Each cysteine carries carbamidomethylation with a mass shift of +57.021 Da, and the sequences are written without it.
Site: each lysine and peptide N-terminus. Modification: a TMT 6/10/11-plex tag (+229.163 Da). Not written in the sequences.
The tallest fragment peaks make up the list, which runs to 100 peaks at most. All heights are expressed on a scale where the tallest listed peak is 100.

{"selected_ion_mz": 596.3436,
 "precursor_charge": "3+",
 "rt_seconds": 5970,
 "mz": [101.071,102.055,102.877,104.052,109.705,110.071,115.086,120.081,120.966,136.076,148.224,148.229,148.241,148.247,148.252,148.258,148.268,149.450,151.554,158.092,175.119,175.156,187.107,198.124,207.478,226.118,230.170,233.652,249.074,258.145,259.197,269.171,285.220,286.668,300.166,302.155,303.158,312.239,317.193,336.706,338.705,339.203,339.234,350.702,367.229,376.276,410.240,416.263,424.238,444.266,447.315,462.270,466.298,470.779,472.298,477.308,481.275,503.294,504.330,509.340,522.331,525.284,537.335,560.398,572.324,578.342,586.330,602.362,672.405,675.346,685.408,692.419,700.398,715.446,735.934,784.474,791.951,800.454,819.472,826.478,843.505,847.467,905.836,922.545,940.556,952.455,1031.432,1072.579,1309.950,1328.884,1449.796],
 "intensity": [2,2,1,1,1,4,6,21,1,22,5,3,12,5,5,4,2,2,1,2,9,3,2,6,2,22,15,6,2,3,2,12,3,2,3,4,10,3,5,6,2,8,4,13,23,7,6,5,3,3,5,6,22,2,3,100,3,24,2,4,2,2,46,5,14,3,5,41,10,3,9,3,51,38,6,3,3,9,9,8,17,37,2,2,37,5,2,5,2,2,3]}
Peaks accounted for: 175.12 (y1), 317.19 (y3), 416.26 (y4), 503.29 (y5), 602.36 (y6), 715.45 (y7), 843.51 (y8), 940.56 (y9), 470.78 (y9^2+), 367.23 (b1), 466.30 (b2), 233.65 (b2^2+), 537.34 (b3), 269.17 (b3^2+), 700.40 (b4), 350.70 (b4^2+), 847.47 (b5), 424.24 (b5^2+), 1072.58 (b7), 158.09 (y1-NH3), 300.17 (y3-NH3), 826.48 (y8-NH3), 922.55 (y9-H2O), 462.27 (y9-NH3^2+), 339.23 (a1), 509.34 (a3), 672.41 (a4), 819.47 (a5), 187.11 (internal VS), 198.12 (internal PQ-CO), 226.12 (internal PQ), 258.15 (internal SVA), 339.20 (internal PQI), 101.07 (imm. Q), 110.07 (imm. H), 120.08 (imm. F), 136.08 (imm. Y), 230.17 (whole tag)
ID: HVAYFPQIVSVAAR
Posterior probability: 0.99
Theoretical neutral mass: 1786.0093 Da; Precursor error: -0.2 ppm; Explained intensity: 64%; Bond coverage: 12 of 13; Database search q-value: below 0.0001

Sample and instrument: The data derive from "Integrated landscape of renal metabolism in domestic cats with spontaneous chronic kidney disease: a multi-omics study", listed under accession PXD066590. Species: Felis catus. The enzyme used for digestion was trypsin. For these measurements the instrument was Orbitrap Fusion Lumos.